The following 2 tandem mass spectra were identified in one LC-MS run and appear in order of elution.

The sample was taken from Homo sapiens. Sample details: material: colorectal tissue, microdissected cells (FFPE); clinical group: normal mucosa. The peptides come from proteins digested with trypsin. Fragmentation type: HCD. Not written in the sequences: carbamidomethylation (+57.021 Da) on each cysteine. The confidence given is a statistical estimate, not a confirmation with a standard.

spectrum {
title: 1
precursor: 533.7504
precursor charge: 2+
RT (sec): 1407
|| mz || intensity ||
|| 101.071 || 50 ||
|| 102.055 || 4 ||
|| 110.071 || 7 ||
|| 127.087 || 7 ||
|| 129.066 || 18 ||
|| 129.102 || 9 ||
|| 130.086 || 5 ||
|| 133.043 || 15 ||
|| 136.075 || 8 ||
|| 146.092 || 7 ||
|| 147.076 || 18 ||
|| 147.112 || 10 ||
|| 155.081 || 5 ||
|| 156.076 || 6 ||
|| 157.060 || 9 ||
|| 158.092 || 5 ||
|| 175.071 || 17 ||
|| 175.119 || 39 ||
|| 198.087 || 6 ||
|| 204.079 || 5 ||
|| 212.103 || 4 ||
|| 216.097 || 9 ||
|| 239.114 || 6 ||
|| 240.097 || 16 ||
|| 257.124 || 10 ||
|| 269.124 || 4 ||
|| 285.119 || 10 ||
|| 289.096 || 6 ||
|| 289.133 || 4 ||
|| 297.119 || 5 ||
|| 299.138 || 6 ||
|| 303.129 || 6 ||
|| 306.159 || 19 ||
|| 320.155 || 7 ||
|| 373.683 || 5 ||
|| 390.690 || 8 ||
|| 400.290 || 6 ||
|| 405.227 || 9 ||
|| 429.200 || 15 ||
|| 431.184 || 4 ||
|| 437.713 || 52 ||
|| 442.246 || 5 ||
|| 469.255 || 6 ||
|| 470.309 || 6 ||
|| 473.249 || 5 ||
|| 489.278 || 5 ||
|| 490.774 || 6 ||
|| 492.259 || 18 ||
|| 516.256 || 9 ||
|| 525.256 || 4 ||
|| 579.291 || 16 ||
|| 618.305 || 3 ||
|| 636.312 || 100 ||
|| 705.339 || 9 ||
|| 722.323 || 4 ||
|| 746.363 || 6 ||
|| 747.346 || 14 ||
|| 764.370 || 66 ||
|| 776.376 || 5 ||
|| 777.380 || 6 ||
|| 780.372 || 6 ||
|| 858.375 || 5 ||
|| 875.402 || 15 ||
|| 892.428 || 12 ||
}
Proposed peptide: SSQQGSSVMR
Match confidence: 0.99
Peak identities:
m/z 175.119: y1
m/z 306.159: y2
m/z 405.227: y3
m/z 492.259: y4
m/z 579.291: y5
m/z 636.312: y6
m/z 764.370: y7
m/z 892.428: y8
m/z 175.071: b2
m/z 303.129: b3
m/z 431.184: b4
m/z 158.092: y1-NH3
m/z 289.133: y2-NH3
m/z 618.305: y6-H2O
m/z 746.363: y7-H2O
m/z 747.346: y7-NH3
m/z 373.683: y7-H2O 2+
m/z 875.402: y8-NH3
m/z 437.713: y8-H2O 2+
m/z 157.060: b2-H2O
m/z 285.119: b3-H2O
m/z 147.076: a2
m/z 198.087: int SQ-H2O
m/z 216.097: int SQ
m/z 257.124: int QQ
m/z 101.071: imm Q

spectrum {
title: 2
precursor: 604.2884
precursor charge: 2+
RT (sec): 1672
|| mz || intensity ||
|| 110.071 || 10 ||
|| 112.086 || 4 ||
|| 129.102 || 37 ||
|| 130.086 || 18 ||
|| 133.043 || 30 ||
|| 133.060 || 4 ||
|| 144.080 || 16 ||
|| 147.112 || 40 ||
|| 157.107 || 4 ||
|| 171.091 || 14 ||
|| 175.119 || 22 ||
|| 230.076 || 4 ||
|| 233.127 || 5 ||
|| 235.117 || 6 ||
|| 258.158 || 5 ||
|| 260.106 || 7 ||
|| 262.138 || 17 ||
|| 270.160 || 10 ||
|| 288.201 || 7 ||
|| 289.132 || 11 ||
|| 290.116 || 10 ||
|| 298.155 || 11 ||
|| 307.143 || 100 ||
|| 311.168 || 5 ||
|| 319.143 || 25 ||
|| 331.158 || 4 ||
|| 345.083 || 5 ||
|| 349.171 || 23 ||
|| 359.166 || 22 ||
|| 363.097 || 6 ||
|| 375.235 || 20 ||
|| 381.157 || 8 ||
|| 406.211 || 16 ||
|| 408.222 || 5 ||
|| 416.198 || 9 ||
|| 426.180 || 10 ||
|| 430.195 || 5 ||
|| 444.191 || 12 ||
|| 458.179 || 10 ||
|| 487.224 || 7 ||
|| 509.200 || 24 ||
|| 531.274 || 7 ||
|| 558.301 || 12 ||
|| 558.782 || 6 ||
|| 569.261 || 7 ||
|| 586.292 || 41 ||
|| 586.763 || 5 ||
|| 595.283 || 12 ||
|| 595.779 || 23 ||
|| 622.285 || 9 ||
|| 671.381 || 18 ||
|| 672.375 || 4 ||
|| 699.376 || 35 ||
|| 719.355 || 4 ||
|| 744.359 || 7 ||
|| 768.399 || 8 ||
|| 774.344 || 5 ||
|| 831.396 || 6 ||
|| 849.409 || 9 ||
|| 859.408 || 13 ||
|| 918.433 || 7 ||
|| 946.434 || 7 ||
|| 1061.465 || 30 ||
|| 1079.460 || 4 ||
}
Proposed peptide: RSDAGVICSDK
Match confidence: 0.99
Peak identities:
m/z 147.112: y1
m/z 262.138: y2
m/z 349.171: y3
m/z 509.200: y4
m/z 622.285: y5
m/z 849.409: y8
m/z 359.166: b3
m/z 487.224: b5
m/z 586.292: b6
m/z 699.376: b7
m/z 859.408: b8
m/z 946.434: b9
m/z 1061.465: b10
m/z 129.102: y1-H2O
m/z 130.086: y1-NH3
m/z 331.158: y3-H2O
m/z 831.396: y8-H2O
m/z 569.261: b6-NH3
m/z 558.301: a6
m/z 671.381: a7
m/z 595.283: precursor-H2O 2+
m/z 595.779: precursor-NH3 2+
m/z 345.083: int CSD-H2O
m/z 363.097: int CSD
m/z 112.086: imm R-NH3
m/z 133.043: imm C(cam)